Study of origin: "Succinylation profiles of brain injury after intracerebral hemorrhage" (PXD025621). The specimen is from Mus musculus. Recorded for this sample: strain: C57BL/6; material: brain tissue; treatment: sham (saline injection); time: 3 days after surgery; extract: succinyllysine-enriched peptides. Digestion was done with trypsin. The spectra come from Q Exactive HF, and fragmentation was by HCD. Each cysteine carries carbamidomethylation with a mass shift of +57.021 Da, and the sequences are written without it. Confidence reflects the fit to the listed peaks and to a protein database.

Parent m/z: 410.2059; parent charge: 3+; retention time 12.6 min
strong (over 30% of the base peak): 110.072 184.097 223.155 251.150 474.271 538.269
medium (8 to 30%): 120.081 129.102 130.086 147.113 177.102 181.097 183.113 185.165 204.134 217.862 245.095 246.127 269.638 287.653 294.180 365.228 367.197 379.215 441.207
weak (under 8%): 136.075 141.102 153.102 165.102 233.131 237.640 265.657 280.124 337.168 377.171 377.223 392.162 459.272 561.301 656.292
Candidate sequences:
1. HLPK[Succinyl]DPM[Oxidation]FK, probability 0.99
Mods: succinylation on K4 and oxidation on M7
Formula: C56H85N13O16S
Monoisotopic mass: 1227.5958 Da
Intensity explained: 65%
Bond coverage: 5 of 8
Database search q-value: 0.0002
Interpreted peaks:
147.113 y1
294.180 y2
538.269 y4
269.638 y4++
441.207 y6++
251.150 b2
129.102 y1-H2O
130.086 y1-NH3
474.271 y4-CH4SO
237.640 y4-CH4SO++
337.168 b5-H2O++
223.155 a2
245.095 PM[Oxidation] internal
392.162 PM[Oxidation]F internal
110.072 immonium H
120.081 immonium F